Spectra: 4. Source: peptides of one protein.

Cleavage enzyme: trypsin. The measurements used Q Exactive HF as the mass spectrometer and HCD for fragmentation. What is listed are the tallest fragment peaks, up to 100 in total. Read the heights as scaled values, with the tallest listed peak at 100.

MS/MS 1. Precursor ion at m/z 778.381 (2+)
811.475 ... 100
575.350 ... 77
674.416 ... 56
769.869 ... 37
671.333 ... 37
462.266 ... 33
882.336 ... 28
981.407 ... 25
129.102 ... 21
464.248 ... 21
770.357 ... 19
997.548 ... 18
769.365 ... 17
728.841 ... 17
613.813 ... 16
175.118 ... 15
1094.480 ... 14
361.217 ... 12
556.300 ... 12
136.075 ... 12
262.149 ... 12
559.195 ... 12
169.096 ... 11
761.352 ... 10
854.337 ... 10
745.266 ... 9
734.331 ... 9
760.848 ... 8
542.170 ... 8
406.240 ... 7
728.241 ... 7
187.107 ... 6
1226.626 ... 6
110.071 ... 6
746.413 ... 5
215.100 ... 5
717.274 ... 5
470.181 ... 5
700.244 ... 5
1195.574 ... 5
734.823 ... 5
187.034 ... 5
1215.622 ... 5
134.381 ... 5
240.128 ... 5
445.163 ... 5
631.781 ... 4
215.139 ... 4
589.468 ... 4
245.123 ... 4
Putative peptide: VDDDNWHVLTVSR
Reliability: 0.99
Interpreted peaks:
  175.118 y1
  262.149 y2
  361.217 y3
  462.266 y4
  575.350 y5
  674.416 y6
  811.475 y7
  406.240 y7^2
  997.548 y8
  556.300 y9^2
  1226.626 y10
  613.813 y10^2
  671.333 y11^2
  728.841 y12^2
  215.100 b2
  445.163 b4
  559.195 b5
  745.266 b6
  882.336 b7
  981.407 b8
  1094.480 b9
  245.123 y2-NH3
  542.170 b5-NH3
  728.241 b6-NH3
  187.107 a2
  854.337 a7
  769.365 precursor-H2O^2
  769.869 precursor-NH3^2
  215.139 internal LT
  110.071 imm H

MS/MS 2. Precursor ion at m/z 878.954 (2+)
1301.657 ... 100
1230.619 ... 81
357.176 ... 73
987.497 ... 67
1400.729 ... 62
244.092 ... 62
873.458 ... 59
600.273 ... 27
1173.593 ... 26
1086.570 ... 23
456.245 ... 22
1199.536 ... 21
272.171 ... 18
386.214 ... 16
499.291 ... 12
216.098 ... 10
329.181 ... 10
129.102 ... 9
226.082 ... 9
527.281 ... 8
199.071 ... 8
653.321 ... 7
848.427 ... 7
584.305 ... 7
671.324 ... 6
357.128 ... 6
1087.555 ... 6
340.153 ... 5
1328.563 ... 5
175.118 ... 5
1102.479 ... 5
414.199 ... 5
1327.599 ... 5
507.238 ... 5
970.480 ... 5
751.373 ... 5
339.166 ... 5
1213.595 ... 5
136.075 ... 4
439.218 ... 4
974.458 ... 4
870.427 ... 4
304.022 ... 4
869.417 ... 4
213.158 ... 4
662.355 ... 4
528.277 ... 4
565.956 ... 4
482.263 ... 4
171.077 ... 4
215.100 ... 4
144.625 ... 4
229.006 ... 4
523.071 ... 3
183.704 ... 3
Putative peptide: NEIVAGSVNPNYINPR
Reliability: 0.99
Interpreted peaks:
  175.118 y1
  272.171 y2
  386.214 y3
  499.291 y4
  662.355 y5
  873.458 y7
  987.497 y8
  1086.570 y9
  1173.593 y10
  1230.619 y11
  1301.657 y12
  1400.729 y13
  244.092 b2
  357.176 b3
  456.245 b4
  527.281 b5
  584.305 b6
  671.324 b7
  482.263 y4-NH3
  970.480 y8-NH3
  1213.595 y11-NH3
  226.082 b2-H2O
  339.166 b3-H2O
  340.153 b3-NH3
  439.218 b4-NH3
  653.321 b7-H2O
  216.098 a2
  329.181 a3
  870.427 precursor-NH3^2
  213.158 internal IV
  136.075 imm Y

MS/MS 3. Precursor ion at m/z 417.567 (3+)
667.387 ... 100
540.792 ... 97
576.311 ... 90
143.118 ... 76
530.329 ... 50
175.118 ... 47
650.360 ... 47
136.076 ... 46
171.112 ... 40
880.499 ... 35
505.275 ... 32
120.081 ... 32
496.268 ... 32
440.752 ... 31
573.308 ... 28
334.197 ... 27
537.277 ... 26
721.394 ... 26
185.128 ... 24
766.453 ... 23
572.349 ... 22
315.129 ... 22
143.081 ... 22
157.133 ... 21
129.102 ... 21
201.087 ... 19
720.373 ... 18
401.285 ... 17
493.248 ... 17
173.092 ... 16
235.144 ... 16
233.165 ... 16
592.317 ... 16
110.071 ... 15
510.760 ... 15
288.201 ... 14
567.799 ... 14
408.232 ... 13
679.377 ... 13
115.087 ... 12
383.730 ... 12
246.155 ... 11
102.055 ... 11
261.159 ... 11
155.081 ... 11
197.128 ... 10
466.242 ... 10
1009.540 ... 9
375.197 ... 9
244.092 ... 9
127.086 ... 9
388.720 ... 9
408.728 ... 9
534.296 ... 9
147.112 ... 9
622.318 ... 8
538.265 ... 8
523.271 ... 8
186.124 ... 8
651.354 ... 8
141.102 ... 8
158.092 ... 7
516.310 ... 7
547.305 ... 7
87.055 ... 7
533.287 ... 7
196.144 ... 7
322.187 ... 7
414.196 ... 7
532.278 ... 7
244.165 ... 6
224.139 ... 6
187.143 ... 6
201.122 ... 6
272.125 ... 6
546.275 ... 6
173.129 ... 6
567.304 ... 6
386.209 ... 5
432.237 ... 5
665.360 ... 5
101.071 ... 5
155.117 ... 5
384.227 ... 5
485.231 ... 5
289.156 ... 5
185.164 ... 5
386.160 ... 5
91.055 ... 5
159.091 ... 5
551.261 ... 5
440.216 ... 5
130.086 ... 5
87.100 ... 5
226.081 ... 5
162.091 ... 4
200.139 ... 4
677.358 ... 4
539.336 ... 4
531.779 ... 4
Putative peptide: VAAENVHELLR
Reliability: 0.99
Interpreted peaks:
  175.118 y1
  288.201 y2
  401.285 y3
  530.329 y4
  667.387 y5
  334.197 y5^2
  766.453 y6
  383.730 y6^2
  880.499 y7
  440.752 y7^2
  1009.540 y8
  505.275 y8^2
  540.792 y9^2
  576.311 y10^2
  171.112 b2
  485.231 b5
  158.092 y1-NH3
  650.360 y5-NH3
  432.237 y7-NH3^2
  496.268 y8-H2O^2
  532.278 y9-NH3^2
  567.304 y10-H2O^2
  567.799 y10-NH3^2
  224.139 b3-H2O
  143.118 a2
  115.087 internal AA-CO
  143.081 internal AA
  173.092 internal AE-CO
  201.087 internal AE
  226.081 internal EN-H2O
  244.092 internal EN
  272.125 internal AAE
  315.129 internal AEN
  414.196 internal AENV
  87.055 imm N
  102.055 imm E
  110.071 imm H

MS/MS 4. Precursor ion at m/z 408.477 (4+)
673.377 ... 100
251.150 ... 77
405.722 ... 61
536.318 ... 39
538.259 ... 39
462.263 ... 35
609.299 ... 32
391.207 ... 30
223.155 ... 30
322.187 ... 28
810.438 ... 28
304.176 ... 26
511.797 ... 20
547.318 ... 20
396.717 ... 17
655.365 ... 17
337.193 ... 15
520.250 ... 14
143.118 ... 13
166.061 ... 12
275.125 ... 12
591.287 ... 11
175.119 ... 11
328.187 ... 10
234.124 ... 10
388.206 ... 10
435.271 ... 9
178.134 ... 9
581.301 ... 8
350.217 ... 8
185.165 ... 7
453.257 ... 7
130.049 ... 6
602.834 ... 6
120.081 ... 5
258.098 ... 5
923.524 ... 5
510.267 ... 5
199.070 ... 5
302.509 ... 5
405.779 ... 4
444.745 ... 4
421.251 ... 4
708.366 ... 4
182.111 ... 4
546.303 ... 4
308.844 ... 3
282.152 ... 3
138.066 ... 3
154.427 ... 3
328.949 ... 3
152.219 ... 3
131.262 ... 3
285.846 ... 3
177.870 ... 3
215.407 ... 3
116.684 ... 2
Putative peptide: HLASEAVIHHTLFR
Reliability: 0.99
Interpreted peaks:
  175.119 y1
  435.271 y3
  536.318 y4
  673.377 y5
  337.193 y5^2
  810.438 y6
  405.722 y6^2
  923.524 y7
  462.263 y7^2
  511.797 y8^2
  547.318 y9^2
  251.150 b2
  322.187 b3
  538.259 b5
  609.299 b6
  708.366 b7
  328.187 y5-H2O^2
  396.717 y6-H2O^2
  453.257 y7-H2O^2
  602.834 y10-H2O^2
  304.176 b3-H2O
  391.207 b4-H2O
  520.250 b5-H2O
  591.287 b6-H2O
  223.155 a2
  510.267 a5
  581.301 a6
  275.125 internal HH
  350.217 internal VIH
  388.206 internal IHH
  120.081 imm F

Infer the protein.
Adenylyl-sulfate reductase subunit alpha (aprA, A0A9E4N5I0, Candidatus Thiodiazotropha).

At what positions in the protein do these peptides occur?
NEIVAGSVNPNYINPR (479-494), VAAENVHELLR (539-549), HLASEAVIHHTLFR (557-570), VDDDNWHVLTVSR (587-599).

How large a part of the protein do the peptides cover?
54 of 635 residues covered (9%).